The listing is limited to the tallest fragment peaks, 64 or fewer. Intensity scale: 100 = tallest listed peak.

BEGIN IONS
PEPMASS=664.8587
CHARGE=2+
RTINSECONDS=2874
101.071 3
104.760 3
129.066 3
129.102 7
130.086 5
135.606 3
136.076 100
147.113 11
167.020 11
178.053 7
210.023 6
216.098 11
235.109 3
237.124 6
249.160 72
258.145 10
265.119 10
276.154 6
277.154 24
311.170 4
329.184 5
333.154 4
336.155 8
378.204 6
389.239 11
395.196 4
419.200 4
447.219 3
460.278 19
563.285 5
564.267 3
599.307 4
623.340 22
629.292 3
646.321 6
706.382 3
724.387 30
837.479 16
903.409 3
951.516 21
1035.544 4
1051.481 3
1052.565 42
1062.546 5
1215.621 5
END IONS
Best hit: LYTNLTYALEK
Reliability: 0.99
Modified residues: none; Chemical formula: C62H97N13O19; Precursor error: +0.4 ppm; Intensity explained: 86%; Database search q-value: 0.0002; Neutral mass: 1327.703 Da; Order not fixed by the main ion series: none
Peak annotations: {"y1-H2O": 129.102, "y1-NH3": 130.086, "imm(Y)": 136.076, "y1": 147.113, "int. TN": 216.098, "int. YA": 235.109, "int. YT-CO": 237.124, "a2": 249.160, "y2-H2O": 258.145, "int. YT": 265.119, "y2": 276.154, "b2": 277.154, "int. TNL-H2O": 311.170, "int. TNL": 329.184, "int. TYA": 336.155, "b3": 378.204, "y3": 389.239, "y4": 460.278, "y10-H2O++": 599.307, "y5": 623.340, "b6": 706.382, "y6": 724.387, "y7": 837.479, "y8": 951.516, "b9-H2O": 1035.544, "y9": 1052.565, "y10": 1215.621}

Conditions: Digestion: trypsin. Run on Q Exactive, fragmented with HCD.